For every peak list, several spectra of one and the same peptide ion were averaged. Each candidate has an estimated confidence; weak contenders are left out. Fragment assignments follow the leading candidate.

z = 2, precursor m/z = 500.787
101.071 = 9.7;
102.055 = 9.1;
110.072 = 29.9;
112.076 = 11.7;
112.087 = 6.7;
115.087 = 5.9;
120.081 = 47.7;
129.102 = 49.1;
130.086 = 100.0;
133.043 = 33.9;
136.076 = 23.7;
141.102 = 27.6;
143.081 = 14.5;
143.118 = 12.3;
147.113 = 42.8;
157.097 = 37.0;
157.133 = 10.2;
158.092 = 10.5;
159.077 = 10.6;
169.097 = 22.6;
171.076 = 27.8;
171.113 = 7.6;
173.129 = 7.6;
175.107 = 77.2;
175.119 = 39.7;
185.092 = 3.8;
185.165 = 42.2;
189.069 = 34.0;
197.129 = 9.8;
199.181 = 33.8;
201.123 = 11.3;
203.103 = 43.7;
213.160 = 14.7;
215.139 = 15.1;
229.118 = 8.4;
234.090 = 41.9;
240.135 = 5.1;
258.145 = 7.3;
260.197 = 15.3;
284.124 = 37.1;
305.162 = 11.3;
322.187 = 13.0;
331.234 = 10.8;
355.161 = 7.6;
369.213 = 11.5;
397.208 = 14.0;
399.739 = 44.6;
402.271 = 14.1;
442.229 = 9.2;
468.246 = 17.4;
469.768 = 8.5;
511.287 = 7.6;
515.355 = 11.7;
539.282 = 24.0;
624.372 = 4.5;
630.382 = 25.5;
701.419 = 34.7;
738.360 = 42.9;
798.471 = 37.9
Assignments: 147.113: y1, 260.197: y2, 331.234: y3, 402.271: y4, 515.355: y5, 630.382: y6, 701.419: y7, 798.471: y8, 399.739: y8²⁺, 203.103: b2, 129.102: y1-H2O, 130.086: y1-NH3, 185.092: b2-H2O, 175.107: a2, 284.124: int PAD, 397.208: int PADI, 468.246: int PADIA, 539.282: int PADIAA
Candidate: TTPADIAALK, probability 0.99
Modified residues: none | Cleavages seen: 8 of 9 | Source protein: Homocysteine S-methyltransferase (mmuM, Q47690) | Order not fixed by the main ion series: none

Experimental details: Organism(s): Escherichia coli. Fragment ions were generated by HCD.